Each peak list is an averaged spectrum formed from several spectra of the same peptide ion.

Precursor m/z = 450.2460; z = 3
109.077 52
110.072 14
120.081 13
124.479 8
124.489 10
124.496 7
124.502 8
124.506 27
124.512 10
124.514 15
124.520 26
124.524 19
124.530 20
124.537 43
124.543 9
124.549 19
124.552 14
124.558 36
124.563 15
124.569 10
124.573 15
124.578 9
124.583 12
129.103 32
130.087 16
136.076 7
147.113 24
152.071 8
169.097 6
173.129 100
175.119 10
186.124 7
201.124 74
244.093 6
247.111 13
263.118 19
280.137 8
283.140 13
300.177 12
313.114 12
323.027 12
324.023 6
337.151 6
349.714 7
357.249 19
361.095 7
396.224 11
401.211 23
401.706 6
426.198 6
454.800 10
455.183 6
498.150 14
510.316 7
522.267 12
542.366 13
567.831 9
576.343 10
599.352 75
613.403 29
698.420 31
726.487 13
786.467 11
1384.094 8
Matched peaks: 147.113 is y1 +K, 357.249 is y3 +PI, 542.366 is y5 +GK, 613.403 is y6 +A, 726.487 is y7 +L, 129.103 is y1-H2O, 130.087 is y1-NH3, 454.800 is y9-H3PO4++, 576.343 is y11-H3PO4++, 186.124 is a2
Leading candidate: VNES(ph)LLAGKPIK
Match confidence: strong
Share of listed intensity explained: 15%

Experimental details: Organism: Escherichia coli. Peptide fragmentation: HCD.